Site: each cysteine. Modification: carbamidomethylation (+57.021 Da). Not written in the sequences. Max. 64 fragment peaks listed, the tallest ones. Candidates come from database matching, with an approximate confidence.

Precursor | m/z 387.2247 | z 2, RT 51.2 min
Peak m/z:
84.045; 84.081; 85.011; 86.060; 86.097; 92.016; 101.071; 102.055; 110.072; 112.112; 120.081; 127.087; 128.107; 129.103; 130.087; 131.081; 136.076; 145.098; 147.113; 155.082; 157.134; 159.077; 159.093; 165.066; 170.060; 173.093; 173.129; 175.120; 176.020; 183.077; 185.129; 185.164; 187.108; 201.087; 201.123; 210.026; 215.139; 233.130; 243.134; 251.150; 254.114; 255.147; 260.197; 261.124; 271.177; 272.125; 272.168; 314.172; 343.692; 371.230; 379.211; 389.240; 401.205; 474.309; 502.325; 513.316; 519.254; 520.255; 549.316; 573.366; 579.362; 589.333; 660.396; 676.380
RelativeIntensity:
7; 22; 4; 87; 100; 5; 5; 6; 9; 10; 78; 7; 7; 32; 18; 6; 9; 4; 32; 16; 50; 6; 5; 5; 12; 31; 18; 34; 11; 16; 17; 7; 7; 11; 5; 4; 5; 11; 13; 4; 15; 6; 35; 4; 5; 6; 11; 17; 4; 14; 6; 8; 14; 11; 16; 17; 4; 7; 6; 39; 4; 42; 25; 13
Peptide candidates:
- (ac)-ASALEIK, favoured
- EAAELLK, outside chance
Fragment annotation, assuming the first:
- y1, 147.113
- y2, 260.197
- y3, 389.240
- y4, 502.325
- y5, 573.366
- y6, 660.396
- b2, 201.087
- b3, 272.125
- y1-H2O, 129.103
- y1-NH3, 130.087
- y3-H2O, 371.230
- b2-H2O, 183.077
- b3-H2O, 254.114
- a1, 86.060
- a2, 173.093
- int SA-CO, 131.081
- int AL-CO, 157.134
- int SA, 159.077
- int AL, 185.129
- int LE-CO, 215.139
- int LE, 243.134
- int ALE, 314.172
- int SALE, 401.205
- E-H2O immonium, 84.045
- K-NH3 immonium, 84.081
- L/I immonium, 86.097
- E immonium, 102.055

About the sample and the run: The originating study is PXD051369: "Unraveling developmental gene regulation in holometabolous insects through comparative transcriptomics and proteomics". Sampled organism(s): Bombyx mori. Sample details: material: whole animal; time: pupa, day 3 post-pupation; stage: pupa. Enzyme used for proteolysis: trypsin. The measurements used Orbitrap Exploris 480 as the mass spectrometer and HCD for fragmentation.